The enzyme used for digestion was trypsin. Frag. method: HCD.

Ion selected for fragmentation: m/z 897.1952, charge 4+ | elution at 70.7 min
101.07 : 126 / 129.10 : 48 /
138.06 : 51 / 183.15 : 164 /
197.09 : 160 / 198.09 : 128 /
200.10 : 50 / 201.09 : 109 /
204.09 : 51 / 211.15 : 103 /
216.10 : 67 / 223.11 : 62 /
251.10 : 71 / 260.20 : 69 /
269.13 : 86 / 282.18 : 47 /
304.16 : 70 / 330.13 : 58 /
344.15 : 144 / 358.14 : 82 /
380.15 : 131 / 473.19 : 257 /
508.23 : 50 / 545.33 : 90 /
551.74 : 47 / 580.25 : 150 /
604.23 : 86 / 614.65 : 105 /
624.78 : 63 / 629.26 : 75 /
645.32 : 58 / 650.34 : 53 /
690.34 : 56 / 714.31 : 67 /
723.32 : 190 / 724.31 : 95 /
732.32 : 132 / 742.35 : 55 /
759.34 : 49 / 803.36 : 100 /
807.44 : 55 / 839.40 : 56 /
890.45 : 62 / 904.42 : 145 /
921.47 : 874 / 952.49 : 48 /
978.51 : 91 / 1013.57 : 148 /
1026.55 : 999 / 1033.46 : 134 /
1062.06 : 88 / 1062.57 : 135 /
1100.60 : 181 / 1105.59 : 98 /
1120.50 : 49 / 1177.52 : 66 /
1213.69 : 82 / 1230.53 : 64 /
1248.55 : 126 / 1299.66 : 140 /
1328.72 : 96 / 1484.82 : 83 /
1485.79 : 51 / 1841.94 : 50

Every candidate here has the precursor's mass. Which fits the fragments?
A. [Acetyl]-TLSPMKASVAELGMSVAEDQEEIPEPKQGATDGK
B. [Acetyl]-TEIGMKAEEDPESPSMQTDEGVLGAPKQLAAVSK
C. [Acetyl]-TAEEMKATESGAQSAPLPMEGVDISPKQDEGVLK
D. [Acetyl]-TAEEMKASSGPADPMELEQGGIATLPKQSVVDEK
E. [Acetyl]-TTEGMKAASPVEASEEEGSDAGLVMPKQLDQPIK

Candidate C, [Acetyl]-TAEEMKATESGAQSAPLPMEGVDISPKQDEGVLK. Ion types: b and y; matched: 0 for A, 1 for B, 25 for C, 6 for D and 1 for E.

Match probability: 0.99
Peak assignments:
imm Q 101.07
y1-H2O 129.10
internal PL-CO 183.15
b2-H2O 197.09
internal QS-H2O 198.09
internal AQ 200.10
internal AE 201.09
internal PL 211.15
internal QS 216.10
y2 260.20
internal APL 282.18
internal AEE 330.13
b3 344.15
internal PME 358.14
b4 473.19
b9-H2O(2+) 508.23
y5 545.33
b10-H2O(2+) 551.74
b11-H2O(2+) 580.25
b5 604.23
y17(3+) 614.65
b12(2+) 624.78
internal PMEGVD 629.26
b6-H2O 714.31
b14-H2O(2+) 723.32
b6 732.32
b15-NH3(2+) 759.34
b7 803.36
y15(2+) 807.44
b8 904.42
y17(2+) 921.47
y9 1013.57
y19(2+) 1026.55
b9 1033.46
y20(2+) 1062.06
y20(2+) isotope 1062.57
y10 1100.60
y21(2+) 1105.59
b10 1120.50
b11 1177.52
y11 1213.69
b12-H2O 1230.53
b12 1248.55
y12 1328.72
y14 1484.82
y17 1841.94